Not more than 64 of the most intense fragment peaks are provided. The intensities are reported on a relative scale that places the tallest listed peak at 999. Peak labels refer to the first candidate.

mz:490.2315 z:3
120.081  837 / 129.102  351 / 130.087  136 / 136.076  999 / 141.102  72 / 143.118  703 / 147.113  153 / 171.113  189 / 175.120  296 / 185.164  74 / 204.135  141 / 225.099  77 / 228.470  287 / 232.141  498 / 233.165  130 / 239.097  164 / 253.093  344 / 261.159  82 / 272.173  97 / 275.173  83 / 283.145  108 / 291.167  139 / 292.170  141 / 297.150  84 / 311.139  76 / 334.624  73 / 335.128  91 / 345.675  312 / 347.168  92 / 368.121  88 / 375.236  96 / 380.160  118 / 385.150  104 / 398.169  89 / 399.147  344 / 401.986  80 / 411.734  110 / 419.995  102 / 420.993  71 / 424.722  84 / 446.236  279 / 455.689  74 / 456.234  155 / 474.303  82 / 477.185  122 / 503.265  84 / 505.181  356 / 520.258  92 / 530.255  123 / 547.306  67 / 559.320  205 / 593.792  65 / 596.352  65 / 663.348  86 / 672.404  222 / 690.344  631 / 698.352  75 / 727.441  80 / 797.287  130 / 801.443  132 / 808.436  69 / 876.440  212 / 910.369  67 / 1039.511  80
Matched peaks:
imm Y: 136.08
y2: 232.14
b4: 505.18
b2: 253.09
b6(2+): 399.15
y1: 175.12
y4: 446.24
y6: 672.40
y5: 559.32
y7: 801.44
b6: 797.29
a4: 477.19
y3: 347.17
b3: 368.12
a2: 225.10
b7(2+): 455.69
b5(2+): 334.62
b7: 910.37
Leading candidate: HDDHYELIVDGR (99%)
Elemental formula: C63H93N19O22
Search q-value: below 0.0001
Protein match: Transcriptional regulator Kaiso (ZBTB33, Q86T24)
Measured neutral mass: 1467.673 Da

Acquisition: Sample from Homo sapiens. Sample details: strain: HEK-293T; material: nuclear extract; extract: mNeonGreen-Trap immunoprecipitation. The proteins were cleaved with trypsin. Data were collected with HCD fragmentation on Orbitrap Exploris 480.